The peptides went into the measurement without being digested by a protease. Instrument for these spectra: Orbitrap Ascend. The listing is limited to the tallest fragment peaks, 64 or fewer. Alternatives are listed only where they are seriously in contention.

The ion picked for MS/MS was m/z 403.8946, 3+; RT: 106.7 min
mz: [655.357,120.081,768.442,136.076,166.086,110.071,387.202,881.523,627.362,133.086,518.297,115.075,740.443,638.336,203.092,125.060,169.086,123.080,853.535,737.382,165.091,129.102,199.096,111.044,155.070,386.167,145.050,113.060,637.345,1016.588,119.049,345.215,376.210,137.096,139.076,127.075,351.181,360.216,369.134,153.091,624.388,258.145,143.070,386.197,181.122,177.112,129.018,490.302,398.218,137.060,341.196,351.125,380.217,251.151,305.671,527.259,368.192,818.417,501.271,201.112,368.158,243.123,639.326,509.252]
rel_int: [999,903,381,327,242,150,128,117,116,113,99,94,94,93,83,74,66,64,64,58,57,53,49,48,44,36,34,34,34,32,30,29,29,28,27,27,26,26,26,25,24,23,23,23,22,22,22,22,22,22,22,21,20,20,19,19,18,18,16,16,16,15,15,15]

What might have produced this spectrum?
* KEFIHILYF (confidence 0.99)

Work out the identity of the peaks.
655.36	b5
120.08	imm. F
768.44	b6
136.08	imm. Y
166.09	y1
110.07	imm. H
387.20	b3-H2O
881.52	b7
627.36	a5
518.30	b4
740.44	a6
638.34	b5-NH3
853.54	a7
637.35	b5-H2O
376.21	b6-NH3++
258.15	b2
490.30	a4
398.22	prec-NH3+++
251.15	internal-IH
527.26	internal-EFIH
501.27	b4-NH3